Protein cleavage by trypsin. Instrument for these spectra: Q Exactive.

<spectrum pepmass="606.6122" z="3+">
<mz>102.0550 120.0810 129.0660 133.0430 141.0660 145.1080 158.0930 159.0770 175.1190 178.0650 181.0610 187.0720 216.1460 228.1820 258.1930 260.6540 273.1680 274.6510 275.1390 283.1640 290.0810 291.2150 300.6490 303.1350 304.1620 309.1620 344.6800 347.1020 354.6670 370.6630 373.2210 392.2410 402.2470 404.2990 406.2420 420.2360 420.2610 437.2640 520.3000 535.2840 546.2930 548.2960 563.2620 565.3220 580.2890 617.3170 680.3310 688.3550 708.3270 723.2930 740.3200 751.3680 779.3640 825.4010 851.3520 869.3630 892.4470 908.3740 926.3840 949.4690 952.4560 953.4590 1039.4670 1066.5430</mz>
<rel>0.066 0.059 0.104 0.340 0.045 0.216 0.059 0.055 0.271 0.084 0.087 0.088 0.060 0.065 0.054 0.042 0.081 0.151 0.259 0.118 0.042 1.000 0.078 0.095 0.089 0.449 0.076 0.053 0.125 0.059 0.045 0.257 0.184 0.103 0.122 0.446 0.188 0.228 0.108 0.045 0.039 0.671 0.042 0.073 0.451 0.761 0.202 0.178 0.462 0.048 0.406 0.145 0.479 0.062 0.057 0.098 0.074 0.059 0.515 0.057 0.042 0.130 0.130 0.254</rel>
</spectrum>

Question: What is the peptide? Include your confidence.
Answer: [iTRAQ4plex]-AGFQC[Carbamidomethyl]ALGEC[Carbamidomethyl]C[Carbamidomethyl]EK[iTRAQ4plex]
Probability: 99%

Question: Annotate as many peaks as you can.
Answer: {"291.2150": "y1+", "548.2960": "b4+", "926.3840": "y6+", "779.3640": "b6+", "708.3270": "b5+", "580.2890": "y3+", "420.2360": "b3+", "740.3200": "y4+", "133.0430": "imm(C(cam))", "392.2410": "a3+", "145.1080": "tag ion", "680.3310": "a5+", "420.2610": "y2+", "402.2470": "y2-H2O+", "751.3680": "a6+", "1039.4670": "y7+", "520.3000": "a4+", "869.3630": "y5+", "187.0720": "GE internal", "273.1680": "b2+", "892.4470": "b7+", "102.0550": "imm(E)", "216.1460": "b1+", "120.0810": "imm(F)", "908.3740": "y6-H2O+", "370.6630": "y4++", "851.3520": "y5-H2O+", "949.4690": "b8+", "159.0770": "GE-CO internal", "347.1020": "GEC[Carbamidomethyl] internal", "723.2930": "y4-NH3+", "290.0810": "EC[Carbamidomethyl] internal", "563.2620": "y3-NH3+"}

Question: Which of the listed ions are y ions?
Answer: y1, y2, y3, y4, y5, y6 and y7.

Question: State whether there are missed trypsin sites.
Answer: No site was missed.

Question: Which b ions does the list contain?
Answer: b1, b2, b3, b4, b5, b6, b7 and b8.

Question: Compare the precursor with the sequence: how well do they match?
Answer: Error in ppm: -0.1 (calculated m/z 606.6123).